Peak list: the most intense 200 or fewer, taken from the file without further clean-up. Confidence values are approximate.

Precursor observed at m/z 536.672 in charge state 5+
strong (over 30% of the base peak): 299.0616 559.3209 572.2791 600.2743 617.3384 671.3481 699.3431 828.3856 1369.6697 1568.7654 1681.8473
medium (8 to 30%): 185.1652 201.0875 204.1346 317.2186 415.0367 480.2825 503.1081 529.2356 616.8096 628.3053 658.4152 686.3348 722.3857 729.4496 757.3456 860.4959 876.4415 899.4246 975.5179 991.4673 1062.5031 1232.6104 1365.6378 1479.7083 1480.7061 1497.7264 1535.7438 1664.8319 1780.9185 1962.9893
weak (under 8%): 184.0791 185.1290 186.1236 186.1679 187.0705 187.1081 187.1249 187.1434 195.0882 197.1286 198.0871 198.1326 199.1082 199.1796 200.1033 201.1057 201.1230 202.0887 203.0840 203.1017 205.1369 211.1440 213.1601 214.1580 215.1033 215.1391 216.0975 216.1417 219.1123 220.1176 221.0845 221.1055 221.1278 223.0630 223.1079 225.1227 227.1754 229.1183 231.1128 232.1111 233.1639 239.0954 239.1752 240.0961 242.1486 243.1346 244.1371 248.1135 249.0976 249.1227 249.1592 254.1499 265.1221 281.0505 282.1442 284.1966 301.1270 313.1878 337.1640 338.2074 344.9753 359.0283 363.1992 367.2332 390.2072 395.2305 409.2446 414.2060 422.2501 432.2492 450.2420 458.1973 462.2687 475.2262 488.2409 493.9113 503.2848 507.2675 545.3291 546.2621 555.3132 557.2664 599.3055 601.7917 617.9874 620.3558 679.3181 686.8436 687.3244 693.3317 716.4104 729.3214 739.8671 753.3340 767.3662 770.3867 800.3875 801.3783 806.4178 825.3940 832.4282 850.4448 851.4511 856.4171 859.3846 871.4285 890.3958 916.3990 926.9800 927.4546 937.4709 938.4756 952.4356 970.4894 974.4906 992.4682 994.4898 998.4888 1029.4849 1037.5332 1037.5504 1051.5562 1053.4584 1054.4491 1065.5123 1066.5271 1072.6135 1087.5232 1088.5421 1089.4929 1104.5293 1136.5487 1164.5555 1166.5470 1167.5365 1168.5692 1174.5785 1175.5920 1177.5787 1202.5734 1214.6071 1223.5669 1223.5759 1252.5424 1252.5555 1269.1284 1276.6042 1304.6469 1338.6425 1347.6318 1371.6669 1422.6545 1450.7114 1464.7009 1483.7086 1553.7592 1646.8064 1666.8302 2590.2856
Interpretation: AADRDAVEAVLAQHGLADC(cam)VHYLGK
Assignment confidence: almost certain, 99%
PTMs: carbamidomethylation on C19 | Calculated mass: 2678.3235 Da | Bonds covered: 22 of 24 | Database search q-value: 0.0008 | Protein match: Phosphoribosylformylglycinamidine synthase (purL, A0A7H8UE33) | Protein's organism: Enterobacter cloacae | Precursor neutral mass: 2678.324 Da
Marked peaks: 1681.8473 = y15, 600.2743 = b6, 1568.7654 = y14, 1369.6697 = y12, 671.3481 = a7, 699.3431 = b7, 828.3856 = b8, 572.2791 = a6, 617.3384 = y5, 1780.9185 = y16, 529.2356 = b5, 1479.7083 = y13-H2O, 899.4246 = b9, 1062.5031 = y9, 1232.6104 = y11, 876.4415 = y7, 1480.7061 = y13-H2O 13C, 480.2825 = y4, 1962.9893 = y18-H2O, 204.1346 = y2, 317.2186 = y3, 991.4673 = y8, 616.8096 = y11++, 185.1652 = int VL-CO, 201.0875 = int EA, 1664.8319 = y15-NH3, 1497.7264 = y13, 462.2687 = y4-H2O, 800.3875 = a8, 313.1878 = int LAQ, 1175.5920 = y10, 187.1081 = y2-NH3, 998.4888 = b10, 716.4104 = y6, 458.1973 = int ADRD, 200.1033 = int AQ, 213.1601 = int VL, 284.1966 = int AVL, 337.1640 = int AQH, 185.1290 = int LA, 871.4285 = a9, 229.1183 = int VE, 186.1236 = y2-H2O, 201.1230 = int VE-CO, 195.0882 = int HG, 1304.6469 = y24++, 617.9874 = y17+++, 265.1221 = b5++, 414.2060 = b4, 992.4682 = y8 13C, 832.4282 = y15-H2O++, 1269.1284 = y23++, 187.0705 = int AD, 2590.2856 = y24-H2O, 242.1486 = int GLA, 186.1679 = int VL-CO 13C, 202.0887 = int EA 13C, 205.1369 = y2 13C, 201.1057 = int AQ 13C, 1214.6071 = y11-H2O

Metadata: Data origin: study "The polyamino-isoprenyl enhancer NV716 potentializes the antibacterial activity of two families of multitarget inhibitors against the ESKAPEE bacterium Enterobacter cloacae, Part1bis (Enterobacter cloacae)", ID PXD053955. The sample was sourced from Enterobacter cloacae. Sample conditions: strain: ATCC 23355; material: cell lysate; extract: streptavidin enrichment of click-labelled proteins. Proteins were subjected to digestion with trypsin. Measurements were performed with Q Exactive Plus as the instrument. Peaks come from MaxQuant's processed lists, in which most multiply charged fragments are given as 1+.